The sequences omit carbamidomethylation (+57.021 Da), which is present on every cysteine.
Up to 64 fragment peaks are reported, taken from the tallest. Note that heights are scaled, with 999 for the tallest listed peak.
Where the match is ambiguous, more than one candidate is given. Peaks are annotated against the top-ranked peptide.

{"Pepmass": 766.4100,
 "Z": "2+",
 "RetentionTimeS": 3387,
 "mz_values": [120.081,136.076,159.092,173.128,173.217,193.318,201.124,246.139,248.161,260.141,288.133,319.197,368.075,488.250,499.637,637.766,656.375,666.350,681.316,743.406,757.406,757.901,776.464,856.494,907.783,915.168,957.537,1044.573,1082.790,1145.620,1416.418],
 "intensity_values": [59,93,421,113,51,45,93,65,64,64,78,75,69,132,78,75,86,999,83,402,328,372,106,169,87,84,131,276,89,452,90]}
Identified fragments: 159.092: imm(W); 173.128: a2; 201.124: b2; 248.161: y2; 260.141: internal WT-CO; 288.133: internal WT; 319.197: y3; 488.250: b4; 656.375: y6; 666.350: y12++; 743.406: y7; 757.406: precursor-H2O++; 757.901: precursor-NH3++; 856.494: y8; 957.537: y9; 1044.573: y10; 1145.620: y11
Call: SIWTSTISSHLATK
Reliability: 0.99
Modified residues: none; Elemental formula: C68H110N18O22; Calculated monoisotopic mass: 1530.8042 Da; Precursor error: +0.8 ppm; Share of listed intensity explained: 80%; Bonds covered: 9 of 13; Protein match: Dihydropteridine reductase (QDPR, P09417)

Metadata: Source species: Homo sapiens. Fragmentation used: HCD.